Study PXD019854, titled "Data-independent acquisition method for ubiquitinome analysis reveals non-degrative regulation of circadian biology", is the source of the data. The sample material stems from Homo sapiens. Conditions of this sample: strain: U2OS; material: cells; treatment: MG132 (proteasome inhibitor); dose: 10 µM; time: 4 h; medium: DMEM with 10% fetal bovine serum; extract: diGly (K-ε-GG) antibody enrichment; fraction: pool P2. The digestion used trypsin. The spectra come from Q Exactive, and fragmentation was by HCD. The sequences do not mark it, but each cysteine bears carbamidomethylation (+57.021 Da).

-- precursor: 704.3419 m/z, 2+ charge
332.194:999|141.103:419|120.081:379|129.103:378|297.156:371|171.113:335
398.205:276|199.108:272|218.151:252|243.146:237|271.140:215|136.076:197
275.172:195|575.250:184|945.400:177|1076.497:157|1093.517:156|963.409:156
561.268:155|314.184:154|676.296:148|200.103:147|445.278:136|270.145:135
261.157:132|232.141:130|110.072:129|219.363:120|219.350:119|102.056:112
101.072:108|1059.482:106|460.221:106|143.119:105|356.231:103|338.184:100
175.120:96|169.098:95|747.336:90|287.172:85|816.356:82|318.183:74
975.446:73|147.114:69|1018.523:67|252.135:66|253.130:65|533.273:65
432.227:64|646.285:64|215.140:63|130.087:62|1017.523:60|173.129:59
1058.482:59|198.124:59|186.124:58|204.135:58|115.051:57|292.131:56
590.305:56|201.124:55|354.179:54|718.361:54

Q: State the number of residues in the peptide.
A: 12 residues.

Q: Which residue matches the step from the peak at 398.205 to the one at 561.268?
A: The difference is 163.063, which corresponds to tyrosine (Y), residue mass 163.063.

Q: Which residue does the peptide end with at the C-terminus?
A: A, that is, alanine.

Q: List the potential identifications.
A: TPAQYDASELK[GG]A, confident

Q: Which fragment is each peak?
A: 101.07 immonium Q, 102.06 immonium E, 136.08 immonium Y, 171.11 a2, 199.11 b2, 252.14 b3-H2O, 270.15 b3, 297.16 internal PAQ, 314.18 y2-H2O, 332.19 y2, 398.21 b4, 445.28 y3, 460.22 internal PAQY, 533.27 a5, 561.27 b5, 575.25 internal PAQYD, 646.29 internal PAQYDA, 676.30 b6, 747.34 b7, 816.36 b8-H2O, 945.40 b9-H2O, 963.41 b9, 1058.48 b10-H2O, 1076.50 b10